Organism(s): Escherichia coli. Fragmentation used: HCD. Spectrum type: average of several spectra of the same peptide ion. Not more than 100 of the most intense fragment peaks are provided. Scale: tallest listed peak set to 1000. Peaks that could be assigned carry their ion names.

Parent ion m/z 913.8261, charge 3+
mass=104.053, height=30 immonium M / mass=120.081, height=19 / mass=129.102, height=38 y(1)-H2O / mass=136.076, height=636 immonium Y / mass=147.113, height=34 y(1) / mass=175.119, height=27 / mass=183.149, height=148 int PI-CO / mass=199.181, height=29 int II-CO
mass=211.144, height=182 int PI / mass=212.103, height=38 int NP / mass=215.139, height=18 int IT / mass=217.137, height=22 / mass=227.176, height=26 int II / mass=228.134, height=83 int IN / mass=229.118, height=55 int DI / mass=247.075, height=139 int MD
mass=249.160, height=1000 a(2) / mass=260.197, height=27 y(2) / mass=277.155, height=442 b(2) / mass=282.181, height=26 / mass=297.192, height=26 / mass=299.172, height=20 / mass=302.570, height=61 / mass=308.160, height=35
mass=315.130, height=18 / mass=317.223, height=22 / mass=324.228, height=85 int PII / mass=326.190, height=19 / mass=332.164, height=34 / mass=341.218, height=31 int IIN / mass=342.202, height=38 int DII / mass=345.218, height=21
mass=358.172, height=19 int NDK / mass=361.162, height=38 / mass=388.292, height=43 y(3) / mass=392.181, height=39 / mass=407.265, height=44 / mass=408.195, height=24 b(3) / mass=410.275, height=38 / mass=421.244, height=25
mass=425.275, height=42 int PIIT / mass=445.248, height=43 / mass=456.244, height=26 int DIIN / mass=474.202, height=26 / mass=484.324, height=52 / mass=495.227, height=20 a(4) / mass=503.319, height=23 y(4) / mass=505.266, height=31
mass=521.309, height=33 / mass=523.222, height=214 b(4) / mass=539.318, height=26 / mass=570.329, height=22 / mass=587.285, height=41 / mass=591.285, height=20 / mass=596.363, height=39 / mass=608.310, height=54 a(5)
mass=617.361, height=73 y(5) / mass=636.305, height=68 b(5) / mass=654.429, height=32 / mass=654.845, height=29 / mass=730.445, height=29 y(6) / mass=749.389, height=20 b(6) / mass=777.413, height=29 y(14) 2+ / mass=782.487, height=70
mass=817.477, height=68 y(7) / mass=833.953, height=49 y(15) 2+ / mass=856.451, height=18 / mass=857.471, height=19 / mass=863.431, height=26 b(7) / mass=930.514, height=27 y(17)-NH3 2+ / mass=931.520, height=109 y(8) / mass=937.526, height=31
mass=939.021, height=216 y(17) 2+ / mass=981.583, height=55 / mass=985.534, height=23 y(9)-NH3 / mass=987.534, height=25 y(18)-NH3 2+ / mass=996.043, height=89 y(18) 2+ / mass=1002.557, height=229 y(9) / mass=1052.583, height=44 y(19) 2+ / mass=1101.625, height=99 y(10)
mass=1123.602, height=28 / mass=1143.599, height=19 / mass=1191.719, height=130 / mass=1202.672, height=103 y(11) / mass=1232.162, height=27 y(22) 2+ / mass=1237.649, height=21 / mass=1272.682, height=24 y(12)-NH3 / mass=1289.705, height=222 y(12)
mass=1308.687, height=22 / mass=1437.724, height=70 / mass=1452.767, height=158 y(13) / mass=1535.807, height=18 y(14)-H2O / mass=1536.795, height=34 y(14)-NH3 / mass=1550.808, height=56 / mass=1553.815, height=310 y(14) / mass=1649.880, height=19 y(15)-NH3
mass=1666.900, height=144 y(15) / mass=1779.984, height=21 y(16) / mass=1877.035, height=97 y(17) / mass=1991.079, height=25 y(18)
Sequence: YIMDIINPIITYSTVANSINDKIK
Confidence in the match: very strong
Close rivals: -
Elemental formula: C124H203N29O38S
Theoretical neutral mass: 2738.4565 Da
Intensity explained: 80%
Bonds covered: 22 of 23